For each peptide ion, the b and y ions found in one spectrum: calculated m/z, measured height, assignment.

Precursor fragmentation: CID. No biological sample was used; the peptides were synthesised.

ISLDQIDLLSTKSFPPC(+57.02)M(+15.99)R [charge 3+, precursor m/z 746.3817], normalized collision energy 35
290.123	3	y4(2+)
314.207	4	b3
322.154	2	y2
338.649	22	y5(2+)
412.183	3	y6(2+)
429.234	7	b4
482.185	2	y3
557.293	7	b5
570.270	7	y9(2+)
579.238	11	y4
613.786	22	y10(2+)
664.377	10	b12(2+)
670.328	17	y11(2+)
670.377	17	b6
676.291	69	y5
707.893	9	b13(2+)
726.871	15	y12(2+)
781.427	6	b14(2+)
784.384	40	y13(2+)
785.404	15	b7
823.359	7	y6
840.926	36	y14(2+)
878.480	3	b16(2+)
898.488	7	b8
904.955	21	y15(2+)
910.391	12	y7
958.495	2	b17(2+)
962.469	87	y16(2+)
1011.572	8	b9
1019.011	100	y17(2+)
1038.486	2	y8
1062.527	72	y18(2+)
1098.604	1	b10
1139.534	1	y9
1199.652	2	b11
1226.566	1	y10
1327.747	2	b12
1339.650	1	y11
1414.779	1	b13
1452.734	1	y12
1561.847	4	b14

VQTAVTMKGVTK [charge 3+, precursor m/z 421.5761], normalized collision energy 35
147.113	1	y1
174.118	1	y3(2+)
202.629	1	y4(2+)
228.134	9	b2
248.160	1	y2
266.676	1	y5(2+)
329.182	2	b3
332.197	1	y6(2+)
347.229	1	y3
382.720	3	y7(2+)
400.219	1	b4
404.250	5	y4
430.239	1	b8(2+)
432.255	2	y8(2+)
467.773	4	y9(2+)
499.287	1	b5
508.284	1	b10(2+)
518.297	100	y10(2+)
532.345	1	y5
558.808	1	b11(2+)
582.326	9	y11(2+)
600.335	1	b6
663.386	1	y6
731.376	1	b7
764.433	1	y7
859.471	1	b8
863.502	1	y8
916.492	1	b9
934.539	1	y9

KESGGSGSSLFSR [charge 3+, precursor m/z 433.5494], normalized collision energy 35
173.092	1	b3(2+)
175.119	4	y1
205.113	5	y3(2+)
230.114	1	b5(2+)
258.145	1	b2
262.151	22	y2
273.630	1	b6(2+)
302.140	2	b7(2+)
305.171	8	y5(2+)
345.177	1	b3
345.656	10	b8(2+)
348.687	5	y6(2+)
377.198	3	y7(2+)
389.172	13	b9(2+)
402.198	3	b4
409.219	100	y3
420.714	3	y8(2+)
445.714	69	b10(2+)
459.220	10	b5
477.736	1	y10(2+)
519.249	14	b11(2+)
521.252	2	y11(2+)
522.303	21	y4
546.252	4	b6
562.765	4	b12(2+)
585.773	9	y12(2+)
603.273	4	b7
609.336	8	y5
690.305	7	b8
696.367	2	y6
753.389	1	y7
777.337	6	b9
840.421	1	y8
890.421	2	b10
897.442	1	y9
1170.539	1	y12

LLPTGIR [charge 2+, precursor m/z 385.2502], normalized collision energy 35
175.119	1	y1
227.175	43	b2
272.166	100	y5(2+)
288.203	1	y2
324.228	1	b3
328.708	1	y6(2+)
345.224	1	y3
425.276	1	b4
446.272	1	y4
482.297	1	b5
543.325	88	y5
595.381	1	b6
656.409	1	y6

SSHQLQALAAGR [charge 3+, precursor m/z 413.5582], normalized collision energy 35
116.574	1	y2(2+)
152.092	1	y3(2+)
175.071	1	b2
175.119	1	y1
187.611	2	y4(2+)
220.598	1	b4(2+)
232.140	15	y2
244.153	12	y5(2+)
277.140	1	b5(2+)
279.672	5	y6(2+)
303.178	43	y3
312.130	2	b3
341.169	20	b6(2+)
343.701	4	y7(2+)
374.215	100	y4
376.688	29	b7(2+)
400.243	1	y8(2+)
433.230	73	b8(2+)
440.189	2	b4
464.272	1	y9(2+)
468.749	26	b9(2+)
487.299	23	y5
504.267	15	b10(2+)
532.778	1	b11(2+)
532.802	1	y10(2+)
553.273	4	b5
558.336	27	y6
576.318	1	y11(2+)
681.331	7	b6
686.394	1	y7
752.369	14	b7
865.453	2	b8
936.490	1	b9

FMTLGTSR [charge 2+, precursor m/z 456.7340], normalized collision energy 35
175.119	4	y1
262.151	4	y2
267.156	1	y5(2+)
279.116	34	b2
317.680	2	y6(2+)
363.199	6	y3
380.164	16	b3
383.200	2	y7(2+)
420.220	40	y4
493.248	9	b4
533.304	19	y5
550.269	2	b5
634.352	100	y6
651.317	2	b6
738.349	1	b7
765.392	3	y7

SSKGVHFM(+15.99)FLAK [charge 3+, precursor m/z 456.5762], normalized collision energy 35
147.113	14	y1
152.087	1	b3(2+)
166.121	1	y3(2+)
175.071	8	b2
180.598	1	b4(2+)
218.150	6	y2
230.132	1	b5(2+)
298.661	21	b6(2+)
303.166	1	b3
313.173	1	y5(2+)
331.234	2	y3
360.188	1	b4
372.195	9	b7(2+)
386.707	19	y6(2+)
445.713	8	b8(2+)
459.256	1	b5
478.302	10	y4
504.770	2	y8(2+)
519.247	11	b9(2+)
533.281	56	y9(2+)
575.789	30	b10(2+)
596.315	23	b6
597.329	100	y10(2+)
611.308	26	b11(2+)
625.338	13	y5
640.845	13	y11(2+)
743.383	2	b7
772.406	21	y6
890.419	1	b8
909.465	1	y7
1008.534	1	y8
1037.487	1	b9
1065.555	1	y9
1150.571	1	b10

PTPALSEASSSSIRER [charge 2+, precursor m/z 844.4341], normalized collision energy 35
296.160	2	b3
304.162	4	y2
367.198	7	b4
460.263	3	y3
461.241	3	y8(2+)
480.282	6	b5
496.760	9	y9(2+)
561.281	5	y10(2+)
567.314	6	b6
573.347	2	y4
604.797	2	y11(2+)
660.379	6	y5
661.339	8	y12(2+)
696.356	10	b7
745.384	100	y14(2+)
747.411	10	y6
757.378	4	b15(2+)
767.393	4	b8
795.908	16	y15(2+)
854.425	2	b9
921.475	11	y8
941.457	4	b10
992.512	28	y9
1028.490	1	b11
1115.521	6	b12
1121.555	6	y10
1208.587	9	y11
1228.606	1	b13
1321.671	4	y12
1384.707	7	b14
1392.708	1	y13
1489.760	3	y14
1513.749	32	b15

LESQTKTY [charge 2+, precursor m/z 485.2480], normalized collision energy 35
182.081	46	y1
243.134	46	b2
283.129	21	y2
330.166	7	b3
344.187	2	b6(2+)
364.185	5	y6(2+)
394.711	33	b7(2+)
411.224	12	y3
428.706	7	y7(2+)
458.225	12	b4
512.271	12	y4
559.272	5	b5
640.330	7	y5
687.367	18	b6
727.362	100	y6
788.415	34	b7
856.405	5	y7

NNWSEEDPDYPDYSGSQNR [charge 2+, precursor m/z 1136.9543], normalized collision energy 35
415.172	6	b3
417.220	1	y3
502.204	2	b4
504.252	1	y4
512.228	1	y9(2+)
561.274	6	y5
631.247	3	b5
648.306	12	y6
651.273	1	y11(2+)
699.800	1	y12(2+)
757.313	1	y13(2+)
760.290	4	b6
811.369	11	y7
875.317	24	b7
886.356	1	y15(2+)
926.396	2	y8
929.872	1	y16(2+)
972.369	1	b8
1022.911	6	y17(2+)
1023.449	100	y9
1079.933	1	y18(2+)
1087.396	9	b9
1186.512	19	y10
1250.460	37	b10
1301.539	2	y11
1347.512	1	b11
1398.592	53	y12
1462.539	3	b12
1513.619	13	y13
1625.603	5	b13
1642.662	4	y14
1712.635	2	b14
1769.656	1	b15
1771.704	2	y15
1856.688	1	b16
1858.736	5	y16
1984.747	1	b17

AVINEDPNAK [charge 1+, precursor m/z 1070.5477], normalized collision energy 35
332.193	2	y3
398.240	2	b4
429.246	100	y4
527.282	4	b5
544.273	12	y5
642.309	7	b6
673.315	6	y6
739.362	1	b7
787.358	16	y7
853.405	3	b8
900.442	19	y8
924.442	19	b9
999.511	1	y9

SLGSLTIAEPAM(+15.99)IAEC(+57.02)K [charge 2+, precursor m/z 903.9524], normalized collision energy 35
258.145	1	b3
307.143	4	y2
345.177	1	b4
436.186	6	y3
458.261	4	b5
468.220	1	y8(2+)
507.223	11	y4
559.309	4	b6
568.260	1	y10(2+)
620.307	7	y5
624.802	1	y11(2+)
672.393	9	b7
675.326	1	y12(2+)
731.868	2	y13(2+)
743.430	7	b8
767.343	5	y6
775.384	1	y14(2+)
803.894	2	y15(2+)
838.380	4	y7
860.436	2	y16(2+)
872.472	23	b9
935.432	98	y8
969.525	1	b10
1040.562	1	b11
1064.475	60	y9
1135.512	100	y10
1187.598	2	b12
1248.596	21	y11
1300.682	4	b13
1349.644	19	y12
1371.719	4	b14
1462.728	2	y13
1500.761	3	b15
1549.760	1	y14
1606.781	1	y15
1660.792	1	b16

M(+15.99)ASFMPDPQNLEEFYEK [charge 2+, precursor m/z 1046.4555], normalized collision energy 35
306.112	1	b3
439.219	3	y3
453.180	1	b4
536.253	1	y8(2+)
584.221	16	b5
586.287	4	y4
600.283	1	y9(2+)
648.809	2	y10(2+)
706.322	1	y11(2+)
715.330	4	y5
754.849	11	y12(2+)
796.300	7	b7
820.369	8	y13(2+)
844.372	8	y6
893.903	3	y14(2+)
937.419	3	y15(2+)
957.456	5	y7
1021.412	3	b9
1071.499	4	y8
1135.455	2	b10
1199.558	1	y9
1248.539	2	b11
1296.611	34	y10
1377.581	2	b12
1411.638	3	y11
1506.624	3	b13
1508.690	100	y12
1639.731	13	y13
1653.692	3	b14
1786.799	3	y14
1816.756	2	b15
1873.831	1	y15
1944.868	1	y16
1945.798	1	b16